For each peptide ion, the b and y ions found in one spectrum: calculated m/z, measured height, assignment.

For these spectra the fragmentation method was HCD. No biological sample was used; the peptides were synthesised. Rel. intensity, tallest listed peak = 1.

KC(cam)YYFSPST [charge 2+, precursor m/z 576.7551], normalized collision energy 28
120.066 0.32 "y1"
207.098 0.10 "y2"
289.133 0.06 "b2"
304.150 1.00 "y3"
391.182 0.24 "y4"
425.184 0.05 "b6^2"
452.196 0.08 "b3"
473.710 0.03 "b7^2"
517.226 0.02 "b8^2"
615.260 0.13 "b4"
762.328 0.30 "b5"
849.360 0.84 "b6"
946.413 0.03 "b7"
1033.445 0.13 "b8"

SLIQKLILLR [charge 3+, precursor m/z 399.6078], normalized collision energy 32
175.119 0.60 "y1"
201.123 0.34 "b2"
288.203 0.32 "y2"
314.207 0.06 "b3"
378.279 0.12 "y6^2"
401.287 0.87 "y3"
442.308 0.04 "y7^2"
498.850 0.08 "y8^2"
514.371 0.70 "y4"
627.455 0.98 "y5"
683.445 0.08 "b6"
755.550 1.00 "y6"
883.609 0.17 "y7"

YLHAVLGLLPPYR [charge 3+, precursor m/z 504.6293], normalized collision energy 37
175.119 0.18 "y1"
218.121 0.01 "y3^2"
266.648 0.21 "y4^2"
277.155 0.02 "b2"
338.182 0.02 "y2"
414.214 0.13 "b3"
435.235 0.38 "y3"
485.251 0.21 "b4"
532.288 1.00 "y4"
584.319 0.14 "b5"
645.372 0.08 "y5"
697.403 0.07 "b6"
754.425 0.30 "b7"
867.509 0.10 "b8"

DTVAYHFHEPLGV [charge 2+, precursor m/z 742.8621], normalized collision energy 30
118.086 0.07 "y1"
175.108 0.09 "y2"
217.082 0.33 "b2"
288.192 0.17 "y3"
316.150 0.33 "b3"
385.245 1.00 "y4"
387.187 0.39 "b4"
486.222 0.12 "b8^2"
514.287 0.09 "y5"
550.743 0.49 "b9^2"
585.291 0.15 "y10^2"
599.270 0.53 "b10^2"
651.346 0.12 "y6"
655.812 0.24 "b11^2"
684.323 0.21 "b12^2"
687.310 0.24 "b6"
798.414 0.11 "y7"
834.378 0.20 "b7"
935.473 0.22 "y8"
971.437 0.20 "b8"
1098.537 0.23 "y9"
1100.480 0.62 "b9"
1169.574 0.20 "y10"
1197.532 0.08 "b10"

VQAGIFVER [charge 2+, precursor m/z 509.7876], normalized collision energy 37
175.119 0.20 "y1"
228.134 0.27 "b2"
299.171 0.03 "b3"
304.162 0.05 "y2"
356.193 0.01 "b4"
403.230 0.08 "y3"
550.298 0.28 "y4"
663.382 0.05 "y5"
720.404 0.35 "y6"
791.441 1.00 "y7"
919.500 0.07 "y8"

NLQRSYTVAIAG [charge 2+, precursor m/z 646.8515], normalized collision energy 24
147.076 0.10 "y2"
228.134 0.03 "b2"
260.160 0.08 "y3"
331.198 0.04 "y4"
432.222 0.06 "b7^2"
481.756 0.32 "b8^2"
512.294 0.01 "b4"
517.275 1.00 "b9^2"
573.817 0.29 "b10^2"
609.336 0.11 "b11^2"
762.389 0.03 "b6"
863.437 0.08 "b7"
962.505 0.18 "b8"
1033.542 0.69 "b9"
1146.627 0.09 "b10"

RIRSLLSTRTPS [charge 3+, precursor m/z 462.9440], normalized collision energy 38
106.050 0.10 "y1"
203.103 0.99 "y2"
213.650 0.38 "b3^2"
257.166 0.24 "b4^2"
270.192 0.24 "b2"
304.150 0.06 "y3"
313.708 0.07 "b5^2"
370.250 0.12 "b6^2"
413.767 0.14 "b7^2"
426.294 0.03 "b3"
460.251 0.09 "y4"
464.290 0.14 "b8^2"
513.326 0.06 "b4"
542.341 0.05 "b9^2"
561.299 0.30 "y5"
615.862 0.13 "y11^2"
648.331 1.00 "y6"
761.415 0.27 "y7"
874.499 0.08 "y8"
961.531 0.08 "y9"

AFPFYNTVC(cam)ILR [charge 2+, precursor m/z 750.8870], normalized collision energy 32
175.119 0.10 "y1"
219.113 0.10 "b2"
288.203 0.06 "y2"
316.166 0.06 "b3"
401.287 0.04 "y3"
463.234 0.01 "b4"
519.774 0.01 "y8^2"
561.318 0.22 "y4"
593.308 0.01 "y9^2"
641.834 0.54 "y10^2"
660.386 0.20 "y5"
715.368 0.03 "y11^2"
761.434 0.28 "y6"
875.477 0.60 "y7"
1038.540 1.00 "y8"
1185.609 0.41 "y9"
1282.661 0.36 "y10"

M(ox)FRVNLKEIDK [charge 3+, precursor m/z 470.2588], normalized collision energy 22
147.113 0.39 "y1"
262.140 0.05 "y2"
316.684 0.05 "y5^2"
332.665 0.09 "b5^2"
373.226 0.07 "y6^2"
375.224 0.09 "y3"
389.207 0.04 "b6^2"
430.248 0.02 "y7^2"
453.255 0.07 "b7^2"
504.266 0.26 "y4"
517.776 0.19 "b8^2"
557.833 0.05 "y9^2"
574.318 0.09 "b9^2"
631.367 0.09 "y10^2"
631.832 1.00 "b10^2"
664.324 0.12 "b5"
745.445 0.02 "y6"
777.408 0.16 "b6"

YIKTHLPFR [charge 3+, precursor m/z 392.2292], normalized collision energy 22
175.119 0.05 "y1"
210.124 0.14 "y3^2"
266.666 0.06 "y4^2"
277.155 0.09 "b2"
322.187 0.14 "y2"
335.195 0.05 "y5^2"
378.724 0.18 "b6^2"
385.719 0.07 "y6^2"
419.240 1.00 "y3"
449.767 0.48 "y7^2"
506.309 0.21 "y8^2"
532.324 0.08 "y4"
643.356 0.20 "b5"
669.383 0.03 "y5"
756.440 0.02 "b6"
770.431 0.03 "y6"

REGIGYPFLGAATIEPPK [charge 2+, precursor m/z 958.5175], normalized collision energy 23
147.113 0.03 "y1"
244.166 0.06 "y2"
341.218 1.00 "y3"
470.261 0.09 "y4"
581.306 0.02 "b11^2"
583.345 0.02 "y5"
616.825 0.02 "b12^2"
667.349 0.05 "b13^2"
676.341 0.07 "b6"
684.393 0.02 "y6"
788.412 0.03 "b15^2"
836.938 0.03 "b16^2"
883.488 0.04 "y9"
885.465 0.04 "b17^2"
920.462 0.03 "b8"
996.572 0.02 "y10"
1033.547 0.04 "b9"
1161.605 0.02 "b11"
1232.642 0.04 "b12"
1240.694 0.03 "y12"
1333.690 0.04 "b13"
1446.774 0.07 "b14"
1575.817 0.77 "b15"